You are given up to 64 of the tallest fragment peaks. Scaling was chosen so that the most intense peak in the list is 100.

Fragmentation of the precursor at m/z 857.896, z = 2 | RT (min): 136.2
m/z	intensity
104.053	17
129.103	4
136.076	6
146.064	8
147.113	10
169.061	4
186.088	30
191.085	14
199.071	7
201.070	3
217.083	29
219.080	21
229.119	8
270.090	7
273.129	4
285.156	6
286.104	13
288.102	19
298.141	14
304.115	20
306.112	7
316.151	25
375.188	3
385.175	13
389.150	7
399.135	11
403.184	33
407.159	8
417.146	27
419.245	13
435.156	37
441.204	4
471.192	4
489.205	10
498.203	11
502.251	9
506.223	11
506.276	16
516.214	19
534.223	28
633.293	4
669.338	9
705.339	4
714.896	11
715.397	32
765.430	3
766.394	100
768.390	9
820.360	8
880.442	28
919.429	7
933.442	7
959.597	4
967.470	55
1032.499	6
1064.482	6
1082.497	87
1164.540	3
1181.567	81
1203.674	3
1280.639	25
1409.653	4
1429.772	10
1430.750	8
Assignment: MSSEVVDSNPYSRLM
Conf.: high, 99%
Could also be: none
Molecular formula: C71H115N19O26S2; Calculated mass: 1713.7702 Da; Bond coverage: 11 of 14; Protein match: Ubiquitin-like modifier-activating enzyme 5 (UBA5, Q9GZZ9); Residues: 43-57; Species: Homo sapiens
Peak identities:
m/z 104.053: Imm-M
m/z 136.076: Imm-Y
m/z 191.085: a(2)
m/z 199.071: internal SE-H2O
m/z 201.070: b(2)-H2O
m/z 217.083: internal SE
m/z 219.080: b(2)
m/z 229.119: internal EV
m/z 286.104: internal SSE-H2O
m/z 288.102: b(3)-H2O
m/z 298.141: internal SEV-H2O
m/z 304.115: internal SSE
m/z 306.112: b(3)
m/z 316.151: internal SEV
m/z 403.184: internal SSEV
m/z 407.159: a(4)
m/z 417.146: b(4)-H2O
m/z 419.245: y(3)
m/z 435.156: b(4)
m/z 506.276: y(4)
m/z 516.214: b(5)-H2O
m/z 534.223: b(5)
m/z 633.293: b(6)
m/z 669.338: y(5)
m/z 705.339: y(12)^2
m/z 766.394: y(6)
m/z 880.442: y(7)
m/z 967.470: y(8)
m/z 1064.482: y(9)-H2O
m/z 1082.497: y(9)
m/z 1164.540: y(10)-NH3
m/z 1181.567: y(10)
m/z 1280.639: y(11)

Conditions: Sampled organism(s): Homo sapiens. Experimental condition: material: colorectal tissue, microdissected cells (FFPE); clinical group: adenoma. Frag. method: HCD.